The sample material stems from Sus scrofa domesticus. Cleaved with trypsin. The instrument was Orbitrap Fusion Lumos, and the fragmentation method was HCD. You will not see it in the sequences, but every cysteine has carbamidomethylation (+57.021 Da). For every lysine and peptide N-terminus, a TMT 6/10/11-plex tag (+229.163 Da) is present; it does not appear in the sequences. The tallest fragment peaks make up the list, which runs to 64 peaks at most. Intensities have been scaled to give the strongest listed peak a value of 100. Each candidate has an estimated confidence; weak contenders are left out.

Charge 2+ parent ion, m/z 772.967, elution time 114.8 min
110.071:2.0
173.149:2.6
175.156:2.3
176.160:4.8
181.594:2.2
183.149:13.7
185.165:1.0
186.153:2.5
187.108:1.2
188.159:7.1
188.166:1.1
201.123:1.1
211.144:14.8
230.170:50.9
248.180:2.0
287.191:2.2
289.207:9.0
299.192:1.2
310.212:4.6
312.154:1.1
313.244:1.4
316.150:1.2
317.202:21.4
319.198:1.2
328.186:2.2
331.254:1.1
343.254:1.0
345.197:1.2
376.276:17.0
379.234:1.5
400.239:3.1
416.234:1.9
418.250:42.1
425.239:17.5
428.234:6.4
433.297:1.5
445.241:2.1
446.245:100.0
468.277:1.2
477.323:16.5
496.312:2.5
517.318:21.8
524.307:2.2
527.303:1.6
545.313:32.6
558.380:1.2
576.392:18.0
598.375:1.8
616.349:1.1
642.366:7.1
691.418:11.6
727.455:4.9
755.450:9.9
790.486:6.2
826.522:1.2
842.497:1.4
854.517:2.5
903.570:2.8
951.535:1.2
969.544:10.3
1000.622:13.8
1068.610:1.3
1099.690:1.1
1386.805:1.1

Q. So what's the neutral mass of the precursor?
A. From (m/z − 1.00728) × 2 we get 1543.919 Da.

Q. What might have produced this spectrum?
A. SEVPLVDVTK
Conf.: very high, 99%

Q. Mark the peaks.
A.
376.276: y(1)
477.323: y(2)
576.392: y(3)
691.418: y(4)
790.486: y(5)
903.570: y(6)
1000.622: y(7)
1099.690: y(8)
317.202: b(1)
446.245: b(2)
545.313: b(3)
642.366: b(4)
755.450: b(5)
854.517: b(6)
969.544: b(7)
1068.610: b(8)
558.380: y(3)-18
428.234: b(2)-18
527.303: b(3)-18
951.535: b(7)-18
289.207: a(1)
418.250: a(2)
517.318: a(3)
727.455: a(5)
826.522: a(6)
183.149: int(PL-28)
201.123: int(VT)
211.144: int(PL)
310.212: int(VPL)
316.150: int(DVT)
328.186: int(LVD)
425.239: int(PLVD)
524.307: int(PLVDV)
230.170: whole tag

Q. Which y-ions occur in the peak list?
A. y1, y2, y3, y4, y5, y6, y7 and y8.